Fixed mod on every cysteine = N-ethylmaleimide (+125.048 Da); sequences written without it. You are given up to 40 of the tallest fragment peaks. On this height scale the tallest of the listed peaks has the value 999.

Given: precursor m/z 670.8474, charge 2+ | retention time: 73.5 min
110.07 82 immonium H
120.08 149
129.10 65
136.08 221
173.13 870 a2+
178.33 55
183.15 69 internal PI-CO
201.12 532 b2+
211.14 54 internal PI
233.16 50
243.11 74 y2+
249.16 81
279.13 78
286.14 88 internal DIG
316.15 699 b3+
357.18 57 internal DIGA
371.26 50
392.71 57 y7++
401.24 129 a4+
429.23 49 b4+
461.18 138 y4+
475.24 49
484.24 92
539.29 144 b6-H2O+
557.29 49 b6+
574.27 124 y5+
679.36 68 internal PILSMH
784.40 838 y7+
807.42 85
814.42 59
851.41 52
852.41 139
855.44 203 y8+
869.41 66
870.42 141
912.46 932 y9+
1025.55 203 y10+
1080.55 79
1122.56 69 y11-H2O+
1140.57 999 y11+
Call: TVDIGAPILSMHS
Conf.: 99%
Modifications: none
Molecular formula: C58H97N15O19S
Theoretical neutral mass: 1339.6806 Da
Matched intensity: 81%
Backbone bonds with an ion: 8 of 12
Precursor neutral mass: 1339.680 Da
Cleavage: one end was not made by the enzyme
Order not shown by the fragments: T1-V2, P7-I8, S10-M11, H12-S13

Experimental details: Organisms in this study: Yarrowia lipolytica and Rhodotorula toruloides. The enzyme used for digestion was trypsin. Dissociation method: HCD.